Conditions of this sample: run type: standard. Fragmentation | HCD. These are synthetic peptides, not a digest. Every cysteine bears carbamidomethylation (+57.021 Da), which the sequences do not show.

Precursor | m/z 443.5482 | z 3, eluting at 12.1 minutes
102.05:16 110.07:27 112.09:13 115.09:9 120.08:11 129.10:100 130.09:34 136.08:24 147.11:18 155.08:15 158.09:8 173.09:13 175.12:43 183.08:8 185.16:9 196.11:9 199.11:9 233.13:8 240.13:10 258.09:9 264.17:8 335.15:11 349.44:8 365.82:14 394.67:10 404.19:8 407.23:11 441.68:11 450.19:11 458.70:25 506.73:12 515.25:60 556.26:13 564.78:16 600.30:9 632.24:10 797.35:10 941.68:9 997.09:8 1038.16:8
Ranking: {"EAVLQRCHCR": "99%"}
Formula: C52H89N21O16S2; Calculated monoisotopic mass: 1327.6238 Da; Precursor mass error: -0.7 ppm; Order taken from the database: C7-H8
Marked peaks:
102.05 → a1
110.07 → imm H
112.09 → imm R-NH3
158.09 → y1-NH3
173.09 → a2
175.12 → y1
183.08 → b2-H2O
335.15 → y2
394.67 → y5^2+
450.19 → y6-NH3^2+
458.70 → y6^2+
506.73 → y7-NH3^2+
515.25 → y7^2+
556.26 → y8-NH3^2+
564.78 → y8^2+
600.30 → y9^2+
632.24 → y4